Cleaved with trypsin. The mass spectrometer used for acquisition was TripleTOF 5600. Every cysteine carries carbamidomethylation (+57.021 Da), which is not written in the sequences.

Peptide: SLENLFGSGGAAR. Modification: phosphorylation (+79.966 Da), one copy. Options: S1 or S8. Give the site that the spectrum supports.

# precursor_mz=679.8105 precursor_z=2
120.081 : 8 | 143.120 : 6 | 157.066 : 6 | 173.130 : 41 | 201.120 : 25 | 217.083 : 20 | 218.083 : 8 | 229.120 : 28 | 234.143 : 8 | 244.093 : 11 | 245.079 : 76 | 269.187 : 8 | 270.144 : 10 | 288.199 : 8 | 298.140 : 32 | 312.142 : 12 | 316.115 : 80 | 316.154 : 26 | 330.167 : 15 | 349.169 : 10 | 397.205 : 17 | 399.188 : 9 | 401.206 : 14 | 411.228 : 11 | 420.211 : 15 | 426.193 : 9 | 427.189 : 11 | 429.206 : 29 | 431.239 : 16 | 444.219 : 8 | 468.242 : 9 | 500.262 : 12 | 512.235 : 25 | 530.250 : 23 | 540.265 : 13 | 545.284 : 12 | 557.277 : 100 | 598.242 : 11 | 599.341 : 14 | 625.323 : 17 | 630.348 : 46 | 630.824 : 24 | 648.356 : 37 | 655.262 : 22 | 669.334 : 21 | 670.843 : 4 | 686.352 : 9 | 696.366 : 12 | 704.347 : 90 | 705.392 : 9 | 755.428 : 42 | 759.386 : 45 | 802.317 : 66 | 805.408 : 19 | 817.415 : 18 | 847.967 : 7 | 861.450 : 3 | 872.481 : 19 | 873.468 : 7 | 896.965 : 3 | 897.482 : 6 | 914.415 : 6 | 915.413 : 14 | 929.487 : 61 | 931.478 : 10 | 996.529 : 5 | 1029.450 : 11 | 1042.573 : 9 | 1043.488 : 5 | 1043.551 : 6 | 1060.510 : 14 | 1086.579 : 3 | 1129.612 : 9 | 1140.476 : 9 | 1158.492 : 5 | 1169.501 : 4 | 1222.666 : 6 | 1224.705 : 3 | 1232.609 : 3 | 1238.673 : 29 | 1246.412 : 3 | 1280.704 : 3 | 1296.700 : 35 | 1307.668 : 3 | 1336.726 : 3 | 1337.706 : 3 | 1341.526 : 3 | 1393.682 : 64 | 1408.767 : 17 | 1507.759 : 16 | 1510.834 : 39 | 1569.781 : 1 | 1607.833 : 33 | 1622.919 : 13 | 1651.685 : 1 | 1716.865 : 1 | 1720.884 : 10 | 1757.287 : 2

The site that agrees with b2 at 201.120, y7 at 655.262 and y8 at 802.317 is S8 and not S1. The peptide is SLENLFGS[+79.9663]GGAAR; the site is S8.

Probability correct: 0.99
Marked peaks: F immonium 120.08 | a2 173.13 | b2 201.12 | b3 330.17 | b4-H2O 426.19 | b4-NH3 427.19 | y5 431.24 | y6-H3PO4 500.26 | b5-NH3 540.27 | y7-H3PO4 557.28 | y6 598.24 | parent-H3PO4++ 630.82 | y7 655.26 | b6-H2O 686.35 | y8-H3PO4 704.35 | y8 802.32 | y9-H3PO4 817.42 | y9 915.41 | y10-H3PO4 931.48 | y10 1029.45 | y11-H3PO4 1060.51 | y11-H2O 1140.48 | y11 1158.49